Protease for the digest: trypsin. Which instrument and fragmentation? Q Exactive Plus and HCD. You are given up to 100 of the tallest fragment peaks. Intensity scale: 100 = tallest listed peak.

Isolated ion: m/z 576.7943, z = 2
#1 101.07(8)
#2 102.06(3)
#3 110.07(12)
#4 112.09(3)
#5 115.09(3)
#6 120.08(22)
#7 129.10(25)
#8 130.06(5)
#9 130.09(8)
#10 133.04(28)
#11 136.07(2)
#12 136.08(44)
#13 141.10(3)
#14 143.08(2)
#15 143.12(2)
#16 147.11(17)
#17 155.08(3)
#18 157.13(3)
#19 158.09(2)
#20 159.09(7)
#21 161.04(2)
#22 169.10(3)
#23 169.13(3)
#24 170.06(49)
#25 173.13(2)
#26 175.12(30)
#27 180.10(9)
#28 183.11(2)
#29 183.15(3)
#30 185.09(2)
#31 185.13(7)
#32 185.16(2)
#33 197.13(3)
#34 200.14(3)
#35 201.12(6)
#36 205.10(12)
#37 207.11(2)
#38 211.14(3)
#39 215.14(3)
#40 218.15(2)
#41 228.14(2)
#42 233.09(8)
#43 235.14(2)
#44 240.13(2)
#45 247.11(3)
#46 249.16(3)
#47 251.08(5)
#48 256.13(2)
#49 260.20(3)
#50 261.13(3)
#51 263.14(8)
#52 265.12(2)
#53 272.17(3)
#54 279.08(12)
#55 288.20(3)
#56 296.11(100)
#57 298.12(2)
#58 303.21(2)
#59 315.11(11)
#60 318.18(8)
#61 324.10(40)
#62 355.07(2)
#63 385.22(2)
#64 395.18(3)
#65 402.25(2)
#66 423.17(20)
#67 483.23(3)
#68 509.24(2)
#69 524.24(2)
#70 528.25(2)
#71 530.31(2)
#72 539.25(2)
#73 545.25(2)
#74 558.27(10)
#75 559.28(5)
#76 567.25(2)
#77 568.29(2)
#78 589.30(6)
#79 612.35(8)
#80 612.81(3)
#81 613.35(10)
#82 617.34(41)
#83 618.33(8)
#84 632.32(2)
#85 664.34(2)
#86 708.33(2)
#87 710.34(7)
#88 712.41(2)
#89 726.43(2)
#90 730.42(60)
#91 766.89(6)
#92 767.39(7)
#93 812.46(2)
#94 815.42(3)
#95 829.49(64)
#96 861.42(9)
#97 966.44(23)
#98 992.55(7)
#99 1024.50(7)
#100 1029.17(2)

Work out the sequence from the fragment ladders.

The precursor sits at m/z 576.7943 with charge 2+, so the neutral mass is 1151.574 Da.

y fragments, read from the C-terminus, starting with one water and one proton (19.018):
y1 175.12: +156.10 = R
y2 288.20: +113.08 = L/I
y3 402.25: +114.05 = N
y4 530.31: +128.06 = Q
y5 617.34: +87.03 = S
y6 730.42: +113.08 = L/I
y7 829.49: +99.07 = V
y8 992.55: +163.06 = Y
From the last y ion to the intact peptide (MH+): 160.03 = C(+57.02)

b fragments, read from the N-terminus, starting with one proton (1.007):
b2 324.10: +323.09 = a mass that would fit C(+57.02) + Y
b3 423.17: +99.07 = V

Match = C(+57.02)YVLSQNLR, mass (calc.) = 1151.576 Da. The masses do not tell L from I, so that choice is not read from the ladders.

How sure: high
Ions assigned:
mz,ion
101.07,immonium Q
112.09,immonium R-NH3
133.04,a1
136.08,immonium Y
158.09,y1-NH3
173.13,internal LS-CO
175.12,y1
183.11,internal LS-H2O
200.14,internal NL-CO
201.12,internal LS
228.14,internal NL
235.14,internal YV-CO
263.14,internal YV
288.20,y2
296.11,a2
324.10,b2
385.22,y3-NH3
395.18,a3
402.25,y3
423.17,b3
530.31,y4
617.34,y5
712.41,y6-H2O
730.42,y6
812.46,y7-NH3
829.49,y7
992.55,y8